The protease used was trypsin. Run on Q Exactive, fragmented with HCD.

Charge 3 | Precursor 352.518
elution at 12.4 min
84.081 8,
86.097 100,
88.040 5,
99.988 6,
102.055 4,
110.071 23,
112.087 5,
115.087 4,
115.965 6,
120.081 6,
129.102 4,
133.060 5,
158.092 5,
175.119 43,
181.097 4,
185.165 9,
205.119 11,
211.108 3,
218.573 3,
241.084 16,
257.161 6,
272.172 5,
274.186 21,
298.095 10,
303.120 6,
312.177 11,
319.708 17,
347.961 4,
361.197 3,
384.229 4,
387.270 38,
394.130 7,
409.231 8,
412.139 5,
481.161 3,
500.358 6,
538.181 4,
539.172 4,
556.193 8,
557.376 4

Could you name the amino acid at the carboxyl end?
Arginine (R).

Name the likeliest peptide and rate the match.
* HC[+57.0215]NSGLLVR: 0.99

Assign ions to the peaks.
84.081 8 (unassigned),
86.097 100 (Imm-L/I),
88.040 5 (unassigned),
99.988 6 (unassigned),
102.055 4 (unassigned),
110.071 23 (Imm-H),
112.087 5 (Imm-R-NH3),
115.087 4 (unassigned),
115.965 6 (unassigned),
120.081 6 (unassigned),
129.102 4 (unassigned),
133.060 5 (unassigned),
158.092 5 (y_1-NH3),
175.119 43 (y_1),
181.097 4 (unassigned),
185.165 9 (unassigned),
205.119 11 (unassigned),
211.108 3 (unassigned),
218.573 3 (unassigned),
241.084 16 (b_4-H2O++),
257.161 6 (y_2-NH3),
272.172 5 (unassigned),
274.186 21 (y_2),
298.095 10 (b_2),
303.120 6 (unassigned),
312.177 11 (unassigned),
319.708 17 (unassigned),
347.961 4 (unassigned),
361.197 3 (unassigned),
384.229 4 (unassigned),
387.270 38 (y_3),
394.130 7 (b_3-H2O),
409.231 8 (unassigned),
412.139 5 (b_3),
481.161 3 (b_4-H2O),
500.358 6 (y_4),
538.181 4 (b_5-H2O),
539.172 4 (unassigned),
556.193 8 (b_5),
557.376 4 (y_5)

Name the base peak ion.
The identity of the m/z 86.097 peak is Imm-L/I: the immonium ion of leucine or isoleucine.

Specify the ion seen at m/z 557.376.
m/z 557.376 represents y_5, namely the last 5 residues (GLLVR), charge 1+.

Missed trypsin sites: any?
None present.